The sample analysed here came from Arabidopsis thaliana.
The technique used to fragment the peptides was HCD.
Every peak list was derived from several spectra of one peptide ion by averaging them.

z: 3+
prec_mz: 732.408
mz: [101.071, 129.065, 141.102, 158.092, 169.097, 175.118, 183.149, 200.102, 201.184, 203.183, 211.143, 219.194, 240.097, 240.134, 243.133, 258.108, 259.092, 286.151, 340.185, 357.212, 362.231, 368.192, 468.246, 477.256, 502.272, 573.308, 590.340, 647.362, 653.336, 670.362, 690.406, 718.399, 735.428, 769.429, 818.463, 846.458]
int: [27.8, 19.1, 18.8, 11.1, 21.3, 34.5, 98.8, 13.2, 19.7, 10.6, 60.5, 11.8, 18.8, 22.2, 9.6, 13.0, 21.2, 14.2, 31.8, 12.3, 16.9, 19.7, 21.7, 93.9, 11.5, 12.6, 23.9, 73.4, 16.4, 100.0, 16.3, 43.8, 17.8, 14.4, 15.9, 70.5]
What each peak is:
ion	m/z
imm Q	101.07
internal GA	129.07
internal PA-CO	141.10
y1-NH3	158.09
internal PA	169.10
y1	175.12
internal IP-CO	183.15
internal AQ	200.10
internal IP	211.14
internal EQ-H2O	240.10
internal PAA	240.13
internal LE	243.13
internal EQ	258.11
y2-NH3	286.15
internal PLE	340.19
b1	362.23
internal PAAQ	368.19
internal PLEQ	468.25
b2	477.26
y4	502.27
y5	573.31
b3	590.34
b4	647.36
y6-NH3	653.34
y6	670.36
a5	690.41
b5	718.40
y7	769.43
a6	818.46
b6	846.46
Call: [iTRAQ8plex]-GDLGAQIPLEQVPAAQQR
Reliability: 99%
Modified residues: an iTRAQ 8-plex tag on the N-terminus
Formula: C88[13C]7H159N28[15N]O30
Intensity explained: 91%